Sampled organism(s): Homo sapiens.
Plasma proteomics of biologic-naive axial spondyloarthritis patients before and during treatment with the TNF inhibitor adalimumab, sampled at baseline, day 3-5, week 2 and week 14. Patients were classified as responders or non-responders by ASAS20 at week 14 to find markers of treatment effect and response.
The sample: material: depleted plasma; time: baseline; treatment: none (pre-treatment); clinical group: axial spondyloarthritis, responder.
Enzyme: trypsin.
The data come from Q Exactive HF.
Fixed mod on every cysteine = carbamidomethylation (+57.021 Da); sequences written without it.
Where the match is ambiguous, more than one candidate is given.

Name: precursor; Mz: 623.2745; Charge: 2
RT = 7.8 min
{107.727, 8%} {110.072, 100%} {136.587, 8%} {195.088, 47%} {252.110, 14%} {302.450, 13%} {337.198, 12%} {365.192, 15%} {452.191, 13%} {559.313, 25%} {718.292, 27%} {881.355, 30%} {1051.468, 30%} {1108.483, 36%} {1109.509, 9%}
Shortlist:
  HGGLYHENM[+31.9898]R [0.85]
Precursor error: -1.0 ppm; Cleavages seen: 6 of 9; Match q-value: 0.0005; Protein match: Complement factor H (CFH, P08603); Protein positions: 332-341; Organism: Homo sapiens; Precursor neutral mass: 1244.534 Da
Marked peaks:
110.072 → H immonium
195.088 → b2
252.110 → b3
337.198 → a4
365.192 → b4
452.191 → y3
718.292 → y5
881.355 → y6
1051.468 → y8
1108.483 → y9